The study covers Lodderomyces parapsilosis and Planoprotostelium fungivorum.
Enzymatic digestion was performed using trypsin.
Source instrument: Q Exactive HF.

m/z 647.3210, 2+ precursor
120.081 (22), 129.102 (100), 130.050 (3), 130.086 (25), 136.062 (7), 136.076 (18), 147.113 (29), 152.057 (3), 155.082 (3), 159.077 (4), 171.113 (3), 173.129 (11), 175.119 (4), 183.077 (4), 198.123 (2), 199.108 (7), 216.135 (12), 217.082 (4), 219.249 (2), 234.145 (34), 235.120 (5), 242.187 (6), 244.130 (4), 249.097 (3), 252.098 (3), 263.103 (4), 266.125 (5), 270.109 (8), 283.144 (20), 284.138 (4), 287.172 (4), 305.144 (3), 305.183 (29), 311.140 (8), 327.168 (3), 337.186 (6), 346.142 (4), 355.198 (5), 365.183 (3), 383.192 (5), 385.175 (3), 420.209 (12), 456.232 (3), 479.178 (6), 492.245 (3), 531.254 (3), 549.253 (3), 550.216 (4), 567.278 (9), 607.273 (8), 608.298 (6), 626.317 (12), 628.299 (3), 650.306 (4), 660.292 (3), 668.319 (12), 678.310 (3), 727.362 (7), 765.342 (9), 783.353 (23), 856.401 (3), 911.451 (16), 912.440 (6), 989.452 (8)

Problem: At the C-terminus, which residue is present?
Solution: Lysine [K].

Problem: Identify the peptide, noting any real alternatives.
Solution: [Gln->pyro-Glu]-QASLKDTFDASK (prob. 99%)

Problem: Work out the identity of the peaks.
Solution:
ion	m/z
y1+	147.113
y2+	234.145
y3+	305.183
y4+	420.209
y5+	567.278
y6+	668.319
y7+	783.353
y8+	911.451
y8++	456.232
b2+	183.077
b3+	270.109
b4+	383.192
b6+	626.317
b7+	727.362
b9+	989.452
y1-H2O+	129.102
y1-NH3+	130.086
y2-H2O+	216.135
y3-H2O+	287.172
y7-H2O+	765.342
b3-H2O+	252.098
b4-H2O+	365.183
b6-H2O+	608.298
a2+	155.082
a4+	355.198
int AS	159.077
int DT	217.082
int LK	242.187
int KD	244.130
int FD	263.103
int DTFD	479.178
int KDTF	492.245
immonium F	120.081

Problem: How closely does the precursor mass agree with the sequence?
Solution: The theoretical m/z is 647.3197, which gives an error of +2.0 ppm.